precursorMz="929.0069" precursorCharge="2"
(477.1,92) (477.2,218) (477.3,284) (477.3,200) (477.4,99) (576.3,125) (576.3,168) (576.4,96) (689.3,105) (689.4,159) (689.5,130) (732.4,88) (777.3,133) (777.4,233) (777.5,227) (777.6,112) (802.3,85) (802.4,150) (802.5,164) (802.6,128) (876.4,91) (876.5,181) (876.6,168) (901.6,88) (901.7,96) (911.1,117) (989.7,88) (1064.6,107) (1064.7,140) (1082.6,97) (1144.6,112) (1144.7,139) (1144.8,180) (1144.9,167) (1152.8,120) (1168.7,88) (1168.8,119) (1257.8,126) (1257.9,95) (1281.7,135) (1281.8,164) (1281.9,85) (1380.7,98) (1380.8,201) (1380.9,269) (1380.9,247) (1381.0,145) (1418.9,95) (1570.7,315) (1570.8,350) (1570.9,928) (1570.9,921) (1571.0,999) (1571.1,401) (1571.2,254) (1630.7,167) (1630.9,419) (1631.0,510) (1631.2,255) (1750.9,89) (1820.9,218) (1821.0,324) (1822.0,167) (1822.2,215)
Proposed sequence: [Carbamidomethyl]-KTPSEINEVLLVGGSTR
ID confidence: possible
Other contenders: K[Carbamidomethyl]TPSEINEVLLVGGSTR - unlikely
These differ only in where the modification sits.
Precursor neutral mass: 1855.999 Da
Annotation, taking the likeliest candidate:
(477.1,92)(none) (477.2,218)(none) (477.3,284)(y5) (477.3,200)(none) (477.4,99)(none) (576.3,125)(none) (576.3,168)(y6) (576.4,96)(none) (689.3,105)(none) (689.4,159)(y7) (689.5,130)(none) (732.4,88)(none) (777.3,133)(none) (777.4,233)(none) (777.5,227)(none) (777.6,112)(none) (802.3,85)(none) (802.4,150)(none) (802.5,164)(y8) (802.6,128)(none) (876.4,91)(none) (876.5,181)(none) (876.6,168)(none) (901.6,88)(none) (901.7,96)(y9) (911.1,117)(none) (989.7,88)(none) (1064.6,107)(none) (1064.7,140)(none) (1082.6,97)(none) (1144.6,112)(none) (1144.7,139)(none) (1144.8,180)(y11) (1144.9,167)(none) (1152.8,120)(none) (1168.7,88)(none) (1168.8,119)(b10) (1257.8,126)(y12) (1257.9,95)(none) (1281.7,135)(none) (1281.8,164)(b11) (1281.9,85)(none) (1380.7,98)(none) (1380.8,201)(none) (1380.9,269)(b12) (1380.9,247)(none) (1381.0,145)(none) (1418.9,95)(none) (1570.7,315)(none) (1570.8,350)(none) (1570.9,928)(none) (1570.9,921)(none) (1571.0,999)(y15) (1571.1,401)(none) (1571.2,254)(none) (1630.7,167)(none) (1630.9,419)(none) (1631.0,510)(none) (1631.2,255)(none) (1750.9,89)(none) (1820.9,218)(none) (1821.0,324)(none) (1822.0,167)(none) (1822.2,215)(none)

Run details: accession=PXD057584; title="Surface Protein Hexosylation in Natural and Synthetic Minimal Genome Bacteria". Species in the dataset: Mycoplasmoides genitalium G37 and Mycoplasma mycoides subsp. capri str. GM12. Stationary-phase cells grown in SP4 with maltose, PBS-washed, osmotically lysed, membranes pelleted at 36,000 x g; Rapigest, reduction/alkylation, trypsin/Lys-C digest, C18 cleanup; nanoLC C18 on Orbitrap Velos Pro, top-18 CID DDA. Recorded for this sample: strain: JCVI-Syn3A; material: membrane-enriched cell fraction; genotype: synthetic minimal genome; medium: SP4 medium with 3 mg/mL maltose; time: stationary phase; extract: trypsin/Lys-C digest, C18 cleanup. The protease used was trypsin. Mass spectrometer: LTQ Orbitrap Velos Pro. MS2 resolution: low (0.5 m/z tolerance).